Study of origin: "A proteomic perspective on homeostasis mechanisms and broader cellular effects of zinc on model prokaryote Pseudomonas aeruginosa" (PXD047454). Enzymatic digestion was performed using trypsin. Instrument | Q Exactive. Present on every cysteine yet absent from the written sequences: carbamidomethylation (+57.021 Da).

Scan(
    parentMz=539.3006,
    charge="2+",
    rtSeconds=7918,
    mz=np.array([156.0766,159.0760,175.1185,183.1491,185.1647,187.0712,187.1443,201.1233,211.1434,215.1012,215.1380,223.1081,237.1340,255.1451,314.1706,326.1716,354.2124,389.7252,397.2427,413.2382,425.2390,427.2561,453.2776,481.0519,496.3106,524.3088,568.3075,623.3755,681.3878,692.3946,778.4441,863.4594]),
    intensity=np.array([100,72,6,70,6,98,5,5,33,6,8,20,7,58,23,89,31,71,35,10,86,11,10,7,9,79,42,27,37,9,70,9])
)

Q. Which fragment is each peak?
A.
156.0766,y1
159.0760,a2
183.1491,LP-CO internal
187.0712,b2
211.1434,LP internal
215.1012,DV internal
237.1340,y2-H2O
255.1451,y2
314.1706,DVV internal
326.1716,PLD internal
354.2124,y3
389.7252,y7²⁺
413.2382,DVVV internal
425.2390,PLDV internal
427.2561,LDVV internal
453.2776,y4
524.3088,PLDVV internal
568.3075,y5
623.3755,PLDVVV internal
681.3878,y6
778.4441,y7

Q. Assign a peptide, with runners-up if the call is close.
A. DALPLDVVVH (0.99)

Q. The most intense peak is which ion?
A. The peak at m/z 156.0766 is assigned to y1, which represents the last residue (H), charge 1+.

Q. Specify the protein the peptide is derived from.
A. Probable transcarboxylase subunit (PA5435, Q9HTD1), residues 200 to 209.

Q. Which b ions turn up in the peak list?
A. b2.